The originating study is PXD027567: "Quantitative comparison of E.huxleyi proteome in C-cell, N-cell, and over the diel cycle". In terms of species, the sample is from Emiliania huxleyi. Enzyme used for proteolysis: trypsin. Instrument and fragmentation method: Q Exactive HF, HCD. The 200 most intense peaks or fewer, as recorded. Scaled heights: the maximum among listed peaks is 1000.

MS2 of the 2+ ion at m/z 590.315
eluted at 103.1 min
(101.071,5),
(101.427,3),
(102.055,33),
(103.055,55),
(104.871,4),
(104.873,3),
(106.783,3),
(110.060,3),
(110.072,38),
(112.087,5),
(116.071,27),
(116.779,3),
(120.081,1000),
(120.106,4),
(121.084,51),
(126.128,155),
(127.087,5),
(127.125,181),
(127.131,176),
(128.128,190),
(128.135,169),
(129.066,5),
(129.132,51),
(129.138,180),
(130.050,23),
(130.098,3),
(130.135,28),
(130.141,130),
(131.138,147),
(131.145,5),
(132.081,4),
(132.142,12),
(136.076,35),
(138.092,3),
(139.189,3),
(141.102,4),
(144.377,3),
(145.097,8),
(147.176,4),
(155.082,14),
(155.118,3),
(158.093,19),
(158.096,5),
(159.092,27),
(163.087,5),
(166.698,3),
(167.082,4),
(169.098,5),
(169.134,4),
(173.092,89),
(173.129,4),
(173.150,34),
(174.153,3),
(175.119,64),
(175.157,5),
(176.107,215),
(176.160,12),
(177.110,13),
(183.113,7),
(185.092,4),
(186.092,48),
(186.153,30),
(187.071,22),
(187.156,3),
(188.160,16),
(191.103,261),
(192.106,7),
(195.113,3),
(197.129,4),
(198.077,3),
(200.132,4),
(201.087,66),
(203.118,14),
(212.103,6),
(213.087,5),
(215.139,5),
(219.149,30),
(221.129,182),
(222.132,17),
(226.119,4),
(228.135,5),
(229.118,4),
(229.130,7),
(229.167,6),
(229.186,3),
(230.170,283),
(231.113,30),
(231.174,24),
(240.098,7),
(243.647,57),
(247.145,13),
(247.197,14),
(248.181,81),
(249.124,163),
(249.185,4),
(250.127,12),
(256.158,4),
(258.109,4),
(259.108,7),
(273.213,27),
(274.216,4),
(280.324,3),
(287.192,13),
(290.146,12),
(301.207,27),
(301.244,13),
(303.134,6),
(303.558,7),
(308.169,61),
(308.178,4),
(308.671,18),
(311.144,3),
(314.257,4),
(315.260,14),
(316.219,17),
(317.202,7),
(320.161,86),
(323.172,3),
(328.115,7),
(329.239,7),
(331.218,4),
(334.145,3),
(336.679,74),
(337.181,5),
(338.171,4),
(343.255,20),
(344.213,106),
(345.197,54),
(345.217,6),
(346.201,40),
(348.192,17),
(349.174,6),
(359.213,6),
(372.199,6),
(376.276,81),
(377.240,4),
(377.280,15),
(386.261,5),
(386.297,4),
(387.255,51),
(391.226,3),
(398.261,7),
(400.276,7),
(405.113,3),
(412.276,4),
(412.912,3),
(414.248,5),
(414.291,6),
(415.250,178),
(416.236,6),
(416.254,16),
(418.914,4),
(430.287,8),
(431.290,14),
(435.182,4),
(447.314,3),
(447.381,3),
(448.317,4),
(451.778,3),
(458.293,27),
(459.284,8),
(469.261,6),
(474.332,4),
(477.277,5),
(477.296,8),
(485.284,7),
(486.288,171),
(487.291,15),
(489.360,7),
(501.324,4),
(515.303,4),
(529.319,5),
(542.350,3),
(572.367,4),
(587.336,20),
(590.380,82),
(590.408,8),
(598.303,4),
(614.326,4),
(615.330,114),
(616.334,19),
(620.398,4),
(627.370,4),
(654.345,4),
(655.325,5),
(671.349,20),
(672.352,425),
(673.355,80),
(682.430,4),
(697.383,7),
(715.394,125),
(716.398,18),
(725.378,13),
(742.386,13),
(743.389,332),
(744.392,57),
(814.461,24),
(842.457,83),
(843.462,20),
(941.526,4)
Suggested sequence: (tmt)-NAAEGAVFTA, very strong
Cleavages seen: 8 of 9; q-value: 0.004; Observed mass: 1178.615 Da; Specificity: one end was not made by the enzyme
Peaks accounted for: internal GA-CO (101.071), imm E (102.055), imm F (120.081), imm F isotope (121.084), tag reporter (126.128), tag reporter (127.125), tag reporter (127.131), tag reporter (128.128), tag reporter (128.135), internal GA (129.066), tag reporter (129.132), tag reporter (129.138), tag reporter (130.135), tag reporter (130.141), tag reporter (131.138), tag reporter (131.145), tag reporter isotope (132.142), y2-H2O (173.092), internal EG (187.071), y2 (191.103), y2 isotope (192.106), internal AE (201.087), internal VF-CO (219.149), internal FT-CO (221.129), internal FT-CO isotope (222.132), internal GAV (228.135), intact tag (230.170), internal FT-H2O (231.113), intact tag isotope (231.174), internal AEG-H2O (240.098), internal VF (247.145), internal FT (249.124), internal FT isotope (250.127), internal AEG (258.109), a1 (316.219), y3-H2O (320.161), y3 (338.171), b1 (344.213), b1 isotope (345.217), internal VFT (348.192), a2 (387.255), b2 (415.250), b2 isotope (416.254), a3 (458.293), b3-NH3 (469.261), b3 (486.288), b3 isotope (487.291), a4 (587.336), b4-NH3 (598.303), b4 (615.330), b4 isotope (616.334), b5-H2O (654.345), b5-NH3 (655.325), b5 (672.352), b5 isotope (673.355), a6 (715.394), a6 isotope (716.398), b6-H2O (725.378), b6 (743.389), b6 isotope (744.392), a7 (814.461), b7 (842.457), b7 isotope (843.462)